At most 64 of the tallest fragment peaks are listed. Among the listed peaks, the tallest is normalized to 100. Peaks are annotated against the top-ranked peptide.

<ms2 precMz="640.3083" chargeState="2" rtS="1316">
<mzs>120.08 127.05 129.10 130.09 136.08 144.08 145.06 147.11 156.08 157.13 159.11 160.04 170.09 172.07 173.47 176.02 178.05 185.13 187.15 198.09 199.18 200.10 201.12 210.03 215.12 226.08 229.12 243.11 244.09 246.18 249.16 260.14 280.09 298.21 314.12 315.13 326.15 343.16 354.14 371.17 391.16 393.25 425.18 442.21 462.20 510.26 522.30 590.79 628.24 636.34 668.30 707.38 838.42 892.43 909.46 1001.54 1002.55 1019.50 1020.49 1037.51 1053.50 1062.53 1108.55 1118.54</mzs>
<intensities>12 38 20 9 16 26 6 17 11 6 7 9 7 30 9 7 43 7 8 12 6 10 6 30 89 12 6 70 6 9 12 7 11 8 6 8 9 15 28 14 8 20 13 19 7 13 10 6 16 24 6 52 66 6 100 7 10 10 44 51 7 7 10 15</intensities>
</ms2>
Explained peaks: {"y1": 147.11, "y2": 246.18, "y3": 393.25, "y4": 522.30, "y5": 636.34, "y6": 707.38, "y7": 838.42, "y8": 909.46, "y9": 1037.51, "y10": 1108.55, "b1": 172.07, "b2": 243.11, "b3": 371.17, "b4": 442.21, "y1-H2O": 129.10, "y1-NH3": 130.09, "y8-NH3": 892.43, "y9-H2O": 1019.50, "y9-NH3": 1020.49, "y9-H2O²⁺": 510.26, "b2-NH3": 226.08, "b3-NH3": 354.14, "b4-NH3": 425.18, "a1": 144.08, "a2": 215.12, "AQ internal": 200.10, "NE internal": 244.09, "ANE internal": 315.13, "NEF internal": 391.16, "ANEF internal": 462.20, "immonium F": 120.08}
Peptide: [+57.0215]-NAQAMANEFVK, more likely than not
Neutral mass: 1278.602 Da

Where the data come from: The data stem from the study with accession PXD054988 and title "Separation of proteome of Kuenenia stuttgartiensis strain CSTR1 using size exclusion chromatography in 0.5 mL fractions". The material is from Candidatus Kuenenia stuttgartensis. Recorded for this sample: run type: fraction series; strain: CSTR1; material: cell extract; extract: size exclusion fraction F17 (0.5 mL); fraction: F17. The digesting enzyme was trypsin. MS/MS on Orbitrap Fusion, fragmentation by HCD.